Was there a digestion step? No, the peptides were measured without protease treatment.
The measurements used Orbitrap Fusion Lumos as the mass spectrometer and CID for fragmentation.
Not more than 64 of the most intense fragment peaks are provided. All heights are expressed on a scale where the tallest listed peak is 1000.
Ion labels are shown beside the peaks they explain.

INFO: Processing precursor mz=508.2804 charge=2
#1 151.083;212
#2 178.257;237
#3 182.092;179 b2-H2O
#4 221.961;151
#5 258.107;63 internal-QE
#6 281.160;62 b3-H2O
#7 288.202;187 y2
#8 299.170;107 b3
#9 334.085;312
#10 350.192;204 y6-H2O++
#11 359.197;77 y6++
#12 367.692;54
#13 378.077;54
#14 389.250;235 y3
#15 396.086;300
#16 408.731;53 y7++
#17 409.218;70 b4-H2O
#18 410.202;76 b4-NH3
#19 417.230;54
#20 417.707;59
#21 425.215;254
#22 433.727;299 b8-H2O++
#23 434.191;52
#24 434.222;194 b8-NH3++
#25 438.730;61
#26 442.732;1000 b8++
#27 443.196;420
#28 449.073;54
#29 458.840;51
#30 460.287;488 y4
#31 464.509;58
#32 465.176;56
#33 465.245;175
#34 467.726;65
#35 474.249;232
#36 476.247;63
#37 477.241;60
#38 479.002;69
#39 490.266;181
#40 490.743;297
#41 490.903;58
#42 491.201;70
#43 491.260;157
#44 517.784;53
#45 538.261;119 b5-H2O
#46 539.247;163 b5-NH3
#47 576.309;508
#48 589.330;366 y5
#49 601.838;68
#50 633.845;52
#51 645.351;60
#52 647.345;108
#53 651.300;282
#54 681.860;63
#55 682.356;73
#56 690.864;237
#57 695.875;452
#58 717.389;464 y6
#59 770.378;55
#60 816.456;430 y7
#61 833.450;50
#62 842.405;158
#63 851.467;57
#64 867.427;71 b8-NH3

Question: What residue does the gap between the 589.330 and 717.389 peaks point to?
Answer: The residue matching the gap of 128.059 is glutamine (Q), residue mass 128.059.

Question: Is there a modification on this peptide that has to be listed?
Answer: Nope.

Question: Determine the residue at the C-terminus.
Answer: It is leucine or isoleucine (L/I).

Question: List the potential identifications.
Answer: QAVQEATRL [99%]

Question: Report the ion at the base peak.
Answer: m/z 442.732 represents b8++, namely the first 8 residues (QAVQEATR), charge 2+.

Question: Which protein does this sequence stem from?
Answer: Plectin (PLEC, Q15149), residues 2454 to 2462.

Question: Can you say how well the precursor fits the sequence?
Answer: Using the theoretical m/z of 508.2802, one obtains an error of +0.4 ppm.